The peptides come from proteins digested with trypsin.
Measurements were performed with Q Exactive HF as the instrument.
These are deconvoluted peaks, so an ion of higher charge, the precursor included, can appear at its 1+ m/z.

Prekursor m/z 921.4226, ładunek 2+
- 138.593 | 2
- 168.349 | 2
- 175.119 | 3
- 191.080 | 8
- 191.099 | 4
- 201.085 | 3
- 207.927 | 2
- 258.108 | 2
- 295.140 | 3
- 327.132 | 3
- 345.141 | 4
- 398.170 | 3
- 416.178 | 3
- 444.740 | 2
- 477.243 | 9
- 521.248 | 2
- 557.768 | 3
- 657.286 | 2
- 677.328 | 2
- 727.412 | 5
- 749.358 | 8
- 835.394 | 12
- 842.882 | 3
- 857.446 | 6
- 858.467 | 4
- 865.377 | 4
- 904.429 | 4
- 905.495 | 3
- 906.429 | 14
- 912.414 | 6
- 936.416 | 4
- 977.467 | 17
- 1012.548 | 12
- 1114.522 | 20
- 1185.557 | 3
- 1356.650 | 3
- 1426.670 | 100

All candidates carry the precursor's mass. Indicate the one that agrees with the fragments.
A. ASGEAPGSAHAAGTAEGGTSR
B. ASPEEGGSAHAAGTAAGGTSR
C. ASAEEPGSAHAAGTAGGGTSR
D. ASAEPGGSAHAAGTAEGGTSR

ASGEAPGSAHAAGTAEGGTSR, choice A. Series b and y, matched ions: 16 for A, 2 for B, 2 for C and 12 for D.

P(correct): 99%
Annotated peaks:
- y1, 175.119
- y5, 477.243
- y7, 677.328
- y9, 835.394
- y10, 906.429
- y11, 977.467
- y12, 1114.522
- y12++, 557.768
- y13, 1185.557
- y16, 1426.670
- y17++, 749.358
- b4, 345.141
- b5, 416.178
- b8, 657.286
- b10, 865.377
- b11, 936.416
- b4-H2O, 327.132
- b5-H2O, 398.170
- precursor-H2O++, 912.414
- internal-EA, 201.085
- internal-GEA, 258.108
- internal-PGSAHA, 521.248